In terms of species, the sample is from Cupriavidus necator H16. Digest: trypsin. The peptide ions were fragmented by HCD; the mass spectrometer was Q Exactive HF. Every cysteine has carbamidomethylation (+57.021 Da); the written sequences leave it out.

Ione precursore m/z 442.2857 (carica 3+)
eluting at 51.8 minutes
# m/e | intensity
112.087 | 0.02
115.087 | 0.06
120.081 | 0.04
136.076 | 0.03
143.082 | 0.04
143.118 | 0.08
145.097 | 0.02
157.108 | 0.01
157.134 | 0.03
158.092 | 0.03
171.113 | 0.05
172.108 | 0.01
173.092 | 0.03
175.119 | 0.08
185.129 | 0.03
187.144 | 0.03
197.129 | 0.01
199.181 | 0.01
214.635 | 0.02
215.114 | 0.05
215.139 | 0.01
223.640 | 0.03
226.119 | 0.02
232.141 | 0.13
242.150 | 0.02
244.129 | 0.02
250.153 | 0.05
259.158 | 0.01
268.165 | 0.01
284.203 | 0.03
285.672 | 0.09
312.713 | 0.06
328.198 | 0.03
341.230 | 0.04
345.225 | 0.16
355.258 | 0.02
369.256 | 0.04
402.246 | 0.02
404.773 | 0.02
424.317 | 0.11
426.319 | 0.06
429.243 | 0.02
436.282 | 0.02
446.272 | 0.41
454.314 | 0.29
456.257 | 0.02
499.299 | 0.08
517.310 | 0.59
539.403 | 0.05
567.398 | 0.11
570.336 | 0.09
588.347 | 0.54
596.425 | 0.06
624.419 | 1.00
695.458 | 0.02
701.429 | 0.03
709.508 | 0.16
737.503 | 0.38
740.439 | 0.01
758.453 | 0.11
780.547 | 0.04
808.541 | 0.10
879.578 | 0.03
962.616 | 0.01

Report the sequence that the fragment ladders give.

Precursor m/z 442.2857 at 3+ works out to 1323.835 Da neutral mass.

y ladder from the C-terminus, baseline water + proton = 19.018:
y1 175.119: +156.101 = R
y2 232.141: +57.022 = G
y3 345.225: +113.084 = L/I
y4 446.272: +101.047 = T
y5 517.310: +71.038 = A
y6 588.347: +71.037 = A
y7 701.429: +113.082 = L/I
y8 758.453: +57.024 = G
Step from the final y ion to the whole peptide (MH+): 566.39 = a gap (residues unknown)

b ladder from the N-terminus, baseline proton = 1.007:
b(n) 341.230: +340.223 = a gap (residues unknown)
b(n) 454.314: +113.084 = L/I
b(n) 567.398: +113.084 = L/I
b(n) 624.419: +57.021 = G
b(n) 737.503: +113.084 = L/I
b(n) 808.541: +71.038 = A
b(n) 879.578: +71.037 = A

Sequence with mass gaps: <340.223>LLGLAATLGR. Each L may be isoleucine.

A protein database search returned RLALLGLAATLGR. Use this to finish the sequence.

RLA weighs 340.222, for the gap of 340.223.
Calculated mass 1323.835 Da; observed 1323.835 Da.

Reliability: firm
Identified fragments: 175.119 is y(1) | 232.141 is y(2) | 345.225 is y(3) | 446.272 is y(4) | 223.640 is y(4)++ | 517.310 is y(5) | 259.158 is y(5)++ | 588.347 is y(6) | 701.429 is y(7) | 758.453 is y(8) | 341.230 is b(3) | 454.314 is b(4) | 567.398 is b(5) | 284.203 is b(5)++ | 624.419 is b(6) | 312.713 is b(6)++ | 737.503 is b(7) | 369.256 is b(7)++ | 808.541 is b(8) | 404.773 is b(8)++ | 879.578 is b(9) | 157.108 is y(1)-H2O | 158.092 is y(1)-NH3 | 215.114 is y(2)-NH3 | 328.198 is y(3)-NH3 | 429.243 is y(4)-NH3 | 214.635 is y(4)-H2O++ | 499.299 is y(5)-H2O | 250.153 is y(5)-H2O++ | 570.336 is y(6)-H2O | 285.672 is y(6)-H2O++ | 740.439 is y(8)-H2O | 962.616 is b(10)-H2O | 426.319 is a(4) | 539.403 is a(5) | 596.425 is a(6) | 709.508 is a(7) | 780.547 is a(8) | 436.282 is p-H2O+++ | 115.087 is int(AA-CO) | 143.082 is int(AA) | 143.118 is int(LG-CO) | 145.097 is int(AT-CO) | 157.134 is int(LA-CO) | 171.113 is int(LG) | 173.092 is int(AT) | 185.129 is int(LA) | 187.144 is int(TL-CO) | 197.129 is int(TL-H2O) | 215.139 is int(TL) | 226.119 is int(AAT-H2O) | 242.150 is int(GLA) | 244.129 is int(AAT) | 112.087 is imm. R-NH3